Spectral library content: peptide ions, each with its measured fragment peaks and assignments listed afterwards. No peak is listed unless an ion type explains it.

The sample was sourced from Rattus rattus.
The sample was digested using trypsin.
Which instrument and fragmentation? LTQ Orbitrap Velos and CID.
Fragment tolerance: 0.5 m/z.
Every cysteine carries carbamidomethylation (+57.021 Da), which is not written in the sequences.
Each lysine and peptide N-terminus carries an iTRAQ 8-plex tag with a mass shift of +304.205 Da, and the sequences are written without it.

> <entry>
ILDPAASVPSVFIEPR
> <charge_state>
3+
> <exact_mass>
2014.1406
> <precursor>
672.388
MZ | int [%] | Ion
272.25 | 6 | y2
401.29 | 4 | y3
472.94 | 29 | y8^2
514.33 | 3 | y4
515.37 | 1 | y4 iso1
527.41 | 56 | b8-H2O^2
531.39 | 4 | b2
536.38 | 5 | b8^2
646.46 | 7 | b3
647.47 | 1 | b3 iso1
751.68 | 5 | b12^2
760.54 | 4 | y6
761.50 | 2 | y6 iso1
814.59 | 4 | b5
815.57 | 1 | b5 iso1
847.57 | 3 | y7
885.60 | 4 | b6
886.70 | 1 | b6 iso1
944.61 | 100 | y8
945.56 | 39 | y8 iso1
954.64 | 40 | b7-H2O
955.62 | 12 | b7-H2O iso1
972.65 | 8 | b7
973.62 | 3 | b7 iso1
1071.70 | 17 | b8
1072.68 | 6 | b8 iso1
Reliability: very high

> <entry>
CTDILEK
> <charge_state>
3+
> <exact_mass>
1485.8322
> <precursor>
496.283
MZ | int [%] | Ion
290.87 | 8 | y2^2
347.42 | 25 | y3^2
397.90 | 31 | b4^2
404.01 | 6 | y4^2
445.46 | 3 | b5-H2O^2
451.42 | 79 | y1
452.43 | 10 | y1 iso1
454.48 | 60 | b5^2
465.31 | 7 | b1
466.37 | 1 | b1 iso1
509.97 | 4 | b6-H2O^2
518.91 | 24 | b6^2
562.41 | 11 | y2-H2O
563.33 | 2 | y2-H2O iso1
580.40 | 100 | y2
581.40 | 15 | y2 iso1
681.40 | 31 | b3
682.39 | 6 | b3 iso1
693.53 | 23 | y3
694.53 | 6 | y3 iso1
794.49 | 78 | b4
795.46 | 20 | b4 iso1
907.58 | 15 | b5
908.54 | 6 | b5 iso1
Reliability: very high